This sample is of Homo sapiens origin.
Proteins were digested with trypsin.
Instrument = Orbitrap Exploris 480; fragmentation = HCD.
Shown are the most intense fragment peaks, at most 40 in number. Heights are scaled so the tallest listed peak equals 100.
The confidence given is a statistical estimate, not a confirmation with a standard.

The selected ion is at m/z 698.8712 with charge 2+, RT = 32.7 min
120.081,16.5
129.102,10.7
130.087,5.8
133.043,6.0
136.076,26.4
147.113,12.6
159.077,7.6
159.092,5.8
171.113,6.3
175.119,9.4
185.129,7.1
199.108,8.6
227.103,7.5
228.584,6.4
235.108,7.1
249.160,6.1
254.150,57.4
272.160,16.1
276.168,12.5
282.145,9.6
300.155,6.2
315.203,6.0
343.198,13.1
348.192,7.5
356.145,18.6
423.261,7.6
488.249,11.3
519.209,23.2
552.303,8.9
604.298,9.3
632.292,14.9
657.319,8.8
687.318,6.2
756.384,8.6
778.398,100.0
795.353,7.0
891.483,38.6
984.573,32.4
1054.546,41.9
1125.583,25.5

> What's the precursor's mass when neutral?
(m/z − 1.00728) × 2 = 1395.728 Da.

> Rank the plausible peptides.
GTLAYLPEEYIK
ID confidence: secure, 99%

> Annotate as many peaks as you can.
mz,ion
129.102,y1-H2O
130.087,y1-NH3
136.076,imm. Y
147.113,y1
159.077,b2
185.129,LA internal
199.108,PE-CO internal
227.103,PE internal
235.108,AY internal
254.150,b3-H2O
272.160,b3
315.203,a4
343.198,b4
348.192,LAY internal
356.145,PEE internal
423.261,y3
488.249,b5-H2O
519.209,PEEY internal
552.303,y4
632.292,PEEYI internal
778.398,y6
891.483,y7
1054.546,y8
1125.583,y9